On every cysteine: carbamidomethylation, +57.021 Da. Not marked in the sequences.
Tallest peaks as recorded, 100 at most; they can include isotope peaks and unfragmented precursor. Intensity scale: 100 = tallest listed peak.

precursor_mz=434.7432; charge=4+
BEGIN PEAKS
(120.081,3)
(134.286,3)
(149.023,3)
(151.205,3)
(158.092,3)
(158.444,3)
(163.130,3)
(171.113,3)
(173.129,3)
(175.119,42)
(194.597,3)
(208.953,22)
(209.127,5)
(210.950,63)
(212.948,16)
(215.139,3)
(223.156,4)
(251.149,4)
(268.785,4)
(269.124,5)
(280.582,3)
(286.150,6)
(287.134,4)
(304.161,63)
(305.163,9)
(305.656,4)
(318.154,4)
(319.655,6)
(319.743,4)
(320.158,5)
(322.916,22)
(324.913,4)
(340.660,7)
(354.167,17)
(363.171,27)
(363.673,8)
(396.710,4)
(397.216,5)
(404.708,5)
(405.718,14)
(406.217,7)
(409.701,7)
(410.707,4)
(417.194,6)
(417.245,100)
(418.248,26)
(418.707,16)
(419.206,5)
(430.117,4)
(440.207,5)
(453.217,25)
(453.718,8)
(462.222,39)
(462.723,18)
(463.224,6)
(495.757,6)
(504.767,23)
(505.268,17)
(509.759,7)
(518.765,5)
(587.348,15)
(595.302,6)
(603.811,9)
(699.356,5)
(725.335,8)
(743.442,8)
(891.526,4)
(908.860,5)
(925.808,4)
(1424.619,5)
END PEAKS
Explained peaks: 158.092 [y1-NH3], 171.113 [a2], 175.119 [y1], 209.127 [y3²⁺], 223.156 [int HL-CO], 251.149 [int HL], 286.150 [y2-H2O], 287.134 [y2-NH3], 304.161 [y2], 305.163 [y2 iso1], 318.154 [b3-H2O], 409.701 [b7-H2O²⁺], 417.245 [y3], 418.248 [y3 iso1], 418.707 [b7²⁺], 419.206 [b7²⁺ iso1], 453.217 [b8-H2O²⁺], 453.718 [b8-H2O²⁺ iso1], 462.222 [b8²⁺], 462.723 [b8²⁺ iso1], 463.224 [b8²⁺ iso2], 509.759 [b9-H2O²⁺], 518.765 [b9²⁺], 587.348 [y5], 603.811 [b11²⁺], 699.356 [b6]
Rank 1: TPHLYSHSILGLLER (very strong)
Modifications: none
Monoisotopic mass: 1734.9417 Da
Bond coverage: 9 of 14
Taxon: Homo sapiens
Observed mass: 1734.944 Da

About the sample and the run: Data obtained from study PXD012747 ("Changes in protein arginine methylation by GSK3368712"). Sampled organism(s): Homo sapiens. The protease here was trypsin. The data were collected using HCD fragmentation.